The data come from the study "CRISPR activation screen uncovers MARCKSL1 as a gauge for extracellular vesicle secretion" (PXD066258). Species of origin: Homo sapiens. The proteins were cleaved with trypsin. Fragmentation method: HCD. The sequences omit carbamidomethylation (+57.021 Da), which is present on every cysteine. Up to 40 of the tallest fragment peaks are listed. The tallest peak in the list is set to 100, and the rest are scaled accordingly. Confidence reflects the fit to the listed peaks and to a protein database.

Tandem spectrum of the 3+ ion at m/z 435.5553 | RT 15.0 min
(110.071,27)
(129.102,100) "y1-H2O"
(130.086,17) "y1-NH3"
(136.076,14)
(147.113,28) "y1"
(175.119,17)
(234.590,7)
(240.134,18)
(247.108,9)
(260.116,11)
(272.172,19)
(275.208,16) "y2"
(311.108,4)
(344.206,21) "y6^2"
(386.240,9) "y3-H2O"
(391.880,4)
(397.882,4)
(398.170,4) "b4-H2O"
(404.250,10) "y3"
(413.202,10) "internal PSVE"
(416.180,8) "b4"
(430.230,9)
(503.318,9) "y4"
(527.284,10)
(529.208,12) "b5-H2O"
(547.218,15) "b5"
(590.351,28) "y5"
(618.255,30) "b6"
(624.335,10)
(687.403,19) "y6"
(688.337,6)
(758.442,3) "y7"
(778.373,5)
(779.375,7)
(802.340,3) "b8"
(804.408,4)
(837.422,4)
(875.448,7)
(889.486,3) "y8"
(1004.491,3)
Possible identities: {"DGDKMAPSVEKK": 0.99}
Modified residues: none
Elemental formula: C54H93N15O20S
Calculated monoisotopic mass: 1303.6442 Da
Share of listed intensity explained: 64%
Cleavages seen: 8 of 11
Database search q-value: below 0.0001
Species: Homo sapiens
Observed mass: 1303.644 Da
Residues the ladder does not order: D1-K4